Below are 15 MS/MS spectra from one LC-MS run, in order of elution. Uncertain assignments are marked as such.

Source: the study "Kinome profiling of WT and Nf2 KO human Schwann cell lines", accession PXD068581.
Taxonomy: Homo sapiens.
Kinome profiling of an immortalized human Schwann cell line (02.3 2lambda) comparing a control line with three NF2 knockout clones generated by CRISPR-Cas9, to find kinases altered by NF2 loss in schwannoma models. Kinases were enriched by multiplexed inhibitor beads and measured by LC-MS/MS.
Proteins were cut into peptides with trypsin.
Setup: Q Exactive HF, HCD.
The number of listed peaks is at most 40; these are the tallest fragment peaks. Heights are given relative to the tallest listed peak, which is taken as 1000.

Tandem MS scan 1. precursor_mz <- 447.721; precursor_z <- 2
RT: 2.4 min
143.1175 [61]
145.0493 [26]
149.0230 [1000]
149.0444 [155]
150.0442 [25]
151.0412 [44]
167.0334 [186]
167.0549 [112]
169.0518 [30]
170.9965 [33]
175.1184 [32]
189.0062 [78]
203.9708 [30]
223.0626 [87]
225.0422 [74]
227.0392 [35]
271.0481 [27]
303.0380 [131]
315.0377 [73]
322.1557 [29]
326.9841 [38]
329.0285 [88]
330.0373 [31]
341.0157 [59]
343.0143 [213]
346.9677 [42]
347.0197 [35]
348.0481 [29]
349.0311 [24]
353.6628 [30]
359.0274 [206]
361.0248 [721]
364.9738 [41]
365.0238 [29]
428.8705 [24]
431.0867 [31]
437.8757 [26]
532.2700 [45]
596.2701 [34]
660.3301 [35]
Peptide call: AVQHM[Oxidation]HR (0.90)
Assignments: 143.1175 -> a2, 532.2700 -> y4-CH4SO, 660.3301 -> y5-CH4SO, 596.2701 -> y4, 175.1184 -> y1

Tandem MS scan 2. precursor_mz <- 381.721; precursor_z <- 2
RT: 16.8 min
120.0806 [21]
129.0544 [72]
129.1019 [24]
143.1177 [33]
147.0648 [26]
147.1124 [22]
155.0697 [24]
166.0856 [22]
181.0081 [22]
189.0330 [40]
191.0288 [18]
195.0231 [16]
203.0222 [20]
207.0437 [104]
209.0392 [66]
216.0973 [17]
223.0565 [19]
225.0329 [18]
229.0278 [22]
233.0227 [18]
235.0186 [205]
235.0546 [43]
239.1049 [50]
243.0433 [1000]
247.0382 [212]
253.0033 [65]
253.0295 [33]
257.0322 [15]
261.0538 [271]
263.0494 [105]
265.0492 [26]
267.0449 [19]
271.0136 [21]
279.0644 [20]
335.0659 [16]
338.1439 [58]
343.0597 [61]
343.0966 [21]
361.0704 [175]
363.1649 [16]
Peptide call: SSTLINK (0.60)
Assignments: 129.1019 -> y1-H2O, 147.1124 -> y1

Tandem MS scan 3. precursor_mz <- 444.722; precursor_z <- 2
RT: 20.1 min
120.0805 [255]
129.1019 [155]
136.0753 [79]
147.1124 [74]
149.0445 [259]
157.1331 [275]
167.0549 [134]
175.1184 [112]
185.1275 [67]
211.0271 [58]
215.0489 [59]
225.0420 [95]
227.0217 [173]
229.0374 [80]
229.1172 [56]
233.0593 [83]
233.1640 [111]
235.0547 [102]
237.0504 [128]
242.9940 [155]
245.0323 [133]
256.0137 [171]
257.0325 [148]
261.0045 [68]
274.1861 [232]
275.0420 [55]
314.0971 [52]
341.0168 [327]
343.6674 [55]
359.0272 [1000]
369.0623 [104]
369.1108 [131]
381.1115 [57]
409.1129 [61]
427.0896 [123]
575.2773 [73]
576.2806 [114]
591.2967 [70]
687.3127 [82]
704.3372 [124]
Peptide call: EVSPSDVR (0.90)
Assignments: 274.1861 -> y2, 175.1184 -> y1, 229.1172 -> b2

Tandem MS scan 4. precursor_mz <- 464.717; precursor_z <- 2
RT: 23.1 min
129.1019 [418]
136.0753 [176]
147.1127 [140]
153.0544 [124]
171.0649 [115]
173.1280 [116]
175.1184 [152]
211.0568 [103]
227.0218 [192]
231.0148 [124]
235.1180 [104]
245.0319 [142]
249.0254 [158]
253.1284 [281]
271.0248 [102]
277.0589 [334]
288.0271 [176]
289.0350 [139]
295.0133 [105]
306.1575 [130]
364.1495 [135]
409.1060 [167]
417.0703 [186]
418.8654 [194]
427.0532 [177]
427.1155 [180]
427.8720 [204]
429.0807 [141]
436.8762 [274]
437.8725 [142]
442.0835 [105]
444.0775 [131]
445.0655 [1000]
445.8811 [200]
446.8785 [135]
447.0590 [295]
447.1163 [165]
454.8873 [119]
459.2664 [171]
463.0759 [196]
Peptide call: [Acetyl]-AC[Carbamidomethyl]LHETR (0.60)
Assignments: 175.1184 -> y1

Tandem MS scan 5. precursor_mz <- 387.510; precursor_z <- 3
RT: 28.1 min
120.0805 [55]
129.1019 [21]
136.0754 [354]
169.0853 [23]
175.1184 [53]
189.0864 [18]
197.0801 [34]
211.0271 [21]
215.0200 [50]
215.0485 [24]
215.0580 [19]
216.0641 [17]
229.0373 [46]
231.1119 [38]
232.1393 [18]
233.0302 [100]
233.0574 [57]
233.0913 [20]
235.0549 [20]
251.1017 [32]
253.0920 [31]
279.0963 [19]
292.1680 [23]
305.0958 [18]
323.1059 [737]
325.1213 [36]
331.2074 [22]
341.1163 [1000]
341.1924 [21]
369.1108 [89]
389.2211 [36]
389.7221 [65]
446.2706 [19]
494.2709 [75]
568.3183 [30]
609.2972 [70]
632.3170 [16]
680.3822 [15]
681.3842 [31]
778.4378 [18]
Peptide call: EFDHPNVM[Oxidation]R (0.90)
Assignments: 120.0805 -> immonium F, 175.1184 -> y1, 568.3183 -> y5-CH4SO, 632.3170 -> y5

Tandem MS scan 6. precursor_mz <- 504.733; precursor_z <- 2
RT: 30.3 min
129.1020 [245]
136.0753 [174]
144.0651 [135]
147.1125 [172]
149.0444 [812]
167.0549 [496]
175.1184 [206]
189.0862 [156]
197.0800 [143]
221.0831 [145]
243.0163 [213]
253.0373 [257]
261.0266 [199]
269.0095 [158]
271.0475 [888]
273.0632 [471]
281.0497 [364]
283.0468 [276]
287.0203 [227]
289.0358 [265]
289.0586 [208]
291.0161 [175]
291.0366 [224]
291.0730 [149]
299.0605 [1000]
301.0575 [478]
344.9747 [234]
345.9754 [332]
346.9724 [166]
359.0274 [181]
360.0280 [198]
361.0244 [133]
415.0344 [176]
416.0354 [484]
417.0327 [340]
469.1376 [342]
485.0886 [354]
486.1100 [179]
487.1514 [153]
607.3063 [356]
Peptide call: DTNAPESFK (0.90)
Assignments: 607.3063 -> y5, 129.1020 -> y1-H2O, 147.1125 -> y1, 189.0862 -> a2

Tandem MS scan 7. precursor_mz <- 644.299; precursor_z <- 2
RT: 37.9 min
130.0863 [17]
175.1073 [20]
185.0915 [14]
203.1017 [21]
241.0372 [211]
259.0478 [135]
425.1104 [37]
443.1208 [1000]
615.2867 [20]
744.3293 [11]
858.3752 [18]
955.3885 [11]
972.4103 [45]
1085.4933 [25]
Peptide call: TTINNEYNYR (0.90)
Assignments: 972.4103 -> y7, 1085.4933 -> y8, 203.1017 -> b2, 615.2867 -> y4, 175.1073 -> a2, 858.3752 -> y6, 185.0915 -> b2-H2O, 744.3293 -> y5, 955.3885 -> y7-NH3

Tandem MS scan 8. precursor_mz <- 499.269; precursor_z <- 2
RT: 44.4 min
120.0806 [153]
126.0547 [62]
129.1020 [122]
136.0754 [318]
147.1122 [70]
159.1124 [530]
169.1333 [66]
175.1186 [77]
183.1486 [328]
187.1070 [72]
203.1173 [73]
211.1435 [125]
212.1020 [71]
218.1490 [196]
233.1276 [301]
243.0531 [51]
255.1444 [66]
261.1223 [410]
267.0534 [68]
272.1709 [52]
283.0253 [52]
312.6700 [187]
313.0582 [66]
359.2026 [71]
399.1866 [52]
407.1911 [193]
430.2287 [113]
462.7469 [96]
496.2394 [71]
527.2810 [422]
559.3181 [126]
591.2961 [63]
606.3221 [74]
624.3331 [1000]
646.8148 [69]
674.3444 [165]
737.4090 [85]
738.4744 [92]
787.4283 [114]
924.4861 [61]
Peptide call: YPIPPPDAK (0.99)
Assignments: 624.3331 -> y6, 527.2810 -> y5, 261.1223 -> b2, 183.1486 -> int PI-CO, 136.0754 -> immonium Y, 233.1276 -> a2, 218.1490 -> y2, 407.1911 -> int PPPD, 312.6700 -> y6^2+, 211.1435 -> int PI, 129.1020 -> y1-H2O, 430.2287 -> y4, 737.4090 -> y7, 606.3221 -> y6-H2O, 147.1122 -> y1

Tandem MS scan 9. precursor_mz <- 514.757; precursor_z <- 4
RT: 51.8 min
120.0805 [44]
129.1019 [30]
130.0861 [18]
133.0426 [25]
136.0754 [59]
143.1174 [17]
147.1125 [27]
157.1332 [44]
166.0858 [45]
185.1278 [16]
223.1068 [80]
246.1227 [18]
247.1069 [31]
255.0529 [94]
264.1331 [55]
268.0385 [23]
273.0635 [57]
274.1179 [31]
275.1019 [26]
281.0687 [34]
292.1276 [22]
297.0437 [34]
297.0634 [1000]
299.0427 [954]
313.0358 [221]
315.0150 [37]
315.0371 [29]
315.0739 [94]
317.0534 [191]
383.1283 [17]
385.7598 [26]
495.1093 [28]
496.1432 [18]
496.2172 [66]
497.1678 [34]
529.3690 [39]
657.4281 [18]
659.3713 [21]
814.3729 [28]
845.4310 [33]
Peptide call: LM[Oxidation]DHIYAVC[Carbamidomethyl]GQVQHLQK (0.60)
Assignments: 136.0754 -> immonium Y, 129.1019 -> y1-H2O, 147.1125 -> y1, 133.0426 -> immonium C(cam), 130.0861 -> y1-NH3

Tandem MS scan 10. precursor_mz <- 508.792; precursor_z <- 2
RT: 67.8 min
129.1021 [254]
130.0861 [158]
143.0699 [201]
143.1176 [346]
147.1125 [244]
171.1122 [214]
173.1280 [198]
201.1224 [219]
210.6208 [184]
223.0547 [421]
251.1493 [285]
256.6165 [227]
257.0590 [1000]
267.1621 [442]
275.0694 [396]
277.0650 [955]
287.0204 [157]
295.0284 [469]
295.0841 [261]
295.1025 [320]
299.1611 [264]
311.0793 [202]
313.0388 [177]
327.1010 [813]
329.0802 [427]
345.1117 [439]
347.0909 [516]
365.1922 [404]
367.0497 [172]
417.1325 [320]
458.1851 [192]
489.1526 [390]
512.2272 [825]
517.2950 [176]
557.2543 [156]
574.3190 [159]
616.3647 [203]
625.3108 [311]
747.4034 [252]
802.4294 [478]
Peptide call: GLVMVAGELK (0.90)
Assignments: 143.1176 -> a2, 129.1021 -> y1-H2O, 747.4034 -> y7, 147.1125 -> y1, 171.1122 -> b2, 616.3647 -> y6, 517.2950 -> y5, 130.0861 -> y1-NH3
Further peaks fit a co-eluting peptide: LHNM[Oxidation]IVDLDNVVK (3+), giving 251.1493 -> b2, 365.1922 -> b3, 512.2272 -> b4, 574.3190 -> y5, 625.3108 -> b5, 802.4294 -> y7

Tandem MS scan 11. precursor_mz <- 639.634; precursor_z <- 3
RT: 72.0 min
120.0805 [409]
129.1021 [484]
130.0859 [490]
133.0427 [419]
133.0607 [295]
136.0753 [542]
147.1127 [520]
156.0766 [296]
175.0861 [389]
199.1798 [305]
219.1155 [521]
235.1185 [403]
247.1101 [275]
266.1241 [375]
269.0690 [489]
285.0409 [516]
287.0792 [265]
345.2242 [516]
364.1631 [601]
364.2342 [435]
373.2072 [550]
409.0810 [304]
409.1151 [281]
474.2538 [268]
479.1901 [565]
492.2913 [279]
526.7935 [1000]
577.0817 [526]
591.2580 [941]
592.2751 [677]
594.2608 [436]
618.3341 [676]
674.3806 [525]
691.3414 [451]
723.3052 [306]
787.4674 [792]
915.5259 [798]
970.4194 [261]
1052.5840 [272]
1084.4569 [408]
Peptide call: HPGIVNLEC[Carbamidomethyl]M[Oxidation]FETPEK (0.90)
Assignments: 618.3341 -> b6, 373.2072 -> y3, 147.1127 -> y1, 130.0859 -> y1-NH3, 129.1021 -> y1-H2O, 133.0427 -> immonium C(cam), 120.0805 -> immonium F, 235.1185 -> b2, 474.2538 -> y4
Further peaks fit a co-eluting peptide: LIHQLLTDIGR (2+), giving 345.2242 -> y3, 364.2342 -> b3, 492.2913 -> b4, 674.3806 -> y6, 787.4674 -> y7, 915.5259 -> y8, 1052.5840 -> y9

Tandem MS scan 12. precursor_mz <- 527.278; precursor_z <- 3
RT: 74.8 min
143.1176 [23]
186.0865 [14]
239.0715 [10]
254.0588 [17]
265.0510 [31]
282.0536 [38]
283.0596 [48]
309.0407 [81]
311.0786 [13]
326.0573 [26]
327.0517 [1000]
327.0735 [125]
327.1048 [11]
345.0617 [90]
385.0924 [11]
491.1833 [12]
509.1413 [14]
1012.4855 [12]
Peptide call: GIGQVLPTHLMEER (0.60)
Assignments: 143.1176 -> a2, 1012.4855 -> y8

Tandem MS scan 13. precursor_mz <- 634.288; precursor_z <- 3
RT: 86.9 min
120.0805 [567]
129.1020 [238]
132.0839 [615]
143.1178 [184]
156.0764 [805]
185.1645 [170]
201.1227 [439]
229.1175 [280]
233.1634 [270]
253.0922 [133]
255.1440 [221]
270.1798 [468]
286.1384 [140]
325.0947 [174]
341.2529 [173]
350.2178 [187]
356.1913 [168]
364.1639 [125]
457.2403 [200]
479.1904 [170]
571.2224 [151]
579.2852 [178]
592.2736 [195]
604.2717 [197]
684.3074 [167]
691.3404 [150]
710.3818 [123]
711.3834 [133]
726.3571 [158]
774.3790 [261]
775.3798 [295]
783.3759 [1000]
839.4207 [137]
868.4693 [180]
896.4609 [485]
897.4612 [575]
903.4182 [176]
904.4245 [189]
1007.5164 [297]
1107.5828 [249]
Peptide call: MVTM[Oxidation]VEIDQM[Oxidation]VIDGC[Carbamidomethyl]K (0.65); M[Oxidation]VTMVEIDQM[Oxidation]VIDGC[Carbamidomethyl]K (0.15); M[Oxidation]VTM[Oxidation]VEIDQMVIDGC[Carbamidomethyl]K (0.05)
Assignments for the first candidate: 774.3790 -> y7-CH4SO, 129.1020 -> y1-H2O, 592.2736 -> y5, 479.1904 -> b4, 691.3404 -> y6, 364.1639 -> y3

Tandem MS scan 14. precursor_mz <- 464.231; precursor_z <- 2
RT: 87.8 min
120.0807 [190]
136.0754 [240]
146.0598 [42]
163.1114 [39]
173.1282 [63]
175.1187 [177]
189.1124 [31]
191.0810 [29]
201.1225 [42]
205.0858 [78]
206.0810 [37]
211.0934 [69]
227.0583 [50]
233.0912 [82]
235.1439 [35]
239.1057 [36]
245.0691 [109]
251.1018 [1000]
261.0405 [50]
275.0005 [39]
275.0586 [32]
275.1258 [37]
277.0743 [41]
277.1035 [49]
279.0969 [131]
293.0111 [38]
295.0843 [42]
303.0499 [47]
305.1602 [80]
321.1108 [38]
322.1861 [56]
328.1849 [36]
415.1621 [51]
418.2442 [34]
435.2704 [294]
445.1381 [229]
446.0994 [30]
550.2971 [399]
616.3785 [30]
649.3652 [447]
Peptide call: DYVDLFR (0.99)
Assignments: 251.1018 -> a2, 649.3652 -> y5, 550.2971 -> y4, 435.2704 -> y3, 136.0754 -> immonium Y, 120.0807 -> immonium F, 175.1187 -> y1, 279.0969 -> b2, 305.1602 -> y2-NH3, 322.1861 -> y2, 328.1849 -> int VDL, 418.2442 -> y3-NH3

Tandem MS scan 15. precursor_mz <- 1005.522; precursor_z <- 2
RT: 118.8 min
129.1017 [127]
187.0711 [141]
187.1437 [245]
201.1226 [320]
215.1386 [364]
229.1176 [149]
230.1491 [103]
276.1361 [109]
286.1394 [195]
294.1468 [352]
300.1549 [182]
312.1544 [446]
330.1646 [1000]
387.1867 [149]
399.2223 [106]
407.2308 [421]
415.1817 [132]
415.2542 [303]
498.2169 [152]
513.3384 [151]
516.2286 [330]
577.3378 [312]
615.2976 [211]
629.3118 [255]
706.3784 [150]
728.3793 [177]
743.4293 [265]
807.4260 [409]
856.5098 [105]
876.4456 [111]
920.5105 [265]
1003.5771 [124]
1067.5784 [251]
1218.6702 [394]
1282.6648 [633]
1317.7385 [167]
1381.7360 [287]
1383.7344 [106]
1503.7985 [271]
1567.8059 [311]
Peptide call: ITDIGEVSQFLTEGIIM[Oxidation]K (0.99)
Assignments: 330.1646 -> b3, 1282.6648 -> y11, 312.1544 -> b3-H2O, 407.2308 -> y3, 807.4260 -> y7, 1218.6702 -> y11-CH4SO, 215.1386 -> b2, 294.1468 -> y2, 201.1226 -> int DI-CO, 577.3378 -> y5, 1567.8059 -> y14, 1381.7360 -> y12, 1503.7985 -> y14-CH4SO, 743.4293 -> y7-CH4SO, 920.5105 -> y8, 629.3118 -> b6, 1067.5784 -> y9, 187.1437 -> a2, 286.1394 -> int DIG, 300.1549 -> int IGE, 728.3793 -> b7, 1317.7385 -> y12-CH4SO, 513.3384 -> y5-CH4SO, 706.3784 -> y6, 387.1867 -> int TDIG, 229.1176 -> int DI, 187.0711 -> int GE, 415.1817 -> int DIGE, 129.1017 -> y1-H2O, 1003.5771 -> y9-CH4SO, 276.1361 -> y2-H2O, 399.2223 -> int IGEV, 856.5098 -> y8-CH4SO, 230.1491 -> y2-CH4SO